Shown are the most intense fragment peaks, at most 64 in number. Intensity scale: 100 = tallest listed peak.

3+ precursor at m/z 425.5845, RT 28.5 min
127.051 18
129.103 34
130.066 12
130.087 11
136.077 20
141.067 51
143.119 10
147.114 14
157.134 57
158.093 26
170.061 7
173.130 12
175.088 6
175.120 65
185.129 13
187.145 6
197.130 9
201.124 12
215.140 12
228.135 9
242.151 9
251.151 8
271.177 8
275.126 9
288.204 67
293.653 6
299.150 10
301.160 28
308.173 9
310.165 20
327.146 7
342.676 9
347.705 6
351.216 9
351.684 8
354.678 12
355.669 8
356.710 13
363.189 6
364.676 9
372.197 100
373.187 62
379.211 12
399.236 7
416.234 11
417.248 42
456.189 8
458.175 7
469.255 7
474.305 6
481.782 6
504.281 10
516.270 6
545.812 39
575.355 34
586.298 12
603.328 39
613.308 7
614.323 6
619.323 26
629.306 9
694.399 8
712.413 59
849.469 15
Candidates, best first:
  ALGAIHHTISVR (near certain, 99%)
Formula: C56H95N19O15 | Calculated mass: 1273.7255 Da | Error: +4.8 ppm | Explained intensity: 31% | Backbone bonds with an ion: 8 of 11 | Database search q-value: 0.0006 | Taxon: Homo sapiens
Fragment assignments: 157.134 a2+, 158.093 y1-NH3+, 175.120 y1+, 185.129 b2+, 242.151 b3+, 347.705 y6-H2O++, 356.710 y6++, 379.211 GAIH internal, 416.234 y7-H2O++, 474.305 y4+, 481.782 y8++, 545.812 y10++, 575.355 y5+, 694.399 y6-H2O+, 712.413 y6+, 849.469 y7+

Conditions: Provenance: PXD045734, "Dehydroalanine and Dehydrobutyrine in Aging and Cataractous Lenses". The sample was obtained from Homo sapiens. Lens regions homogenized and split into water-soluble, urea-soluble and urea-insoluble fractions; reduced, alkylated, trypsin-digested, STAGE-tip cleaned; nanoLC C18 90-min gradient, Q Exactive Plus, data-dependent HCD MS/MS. Experimental condition: material: lens fiber cells; extract: urea-insoluble fraction; lens region: inner nucleus. The protease here was trypsin. Spectra were acquired by HCD fragmentation.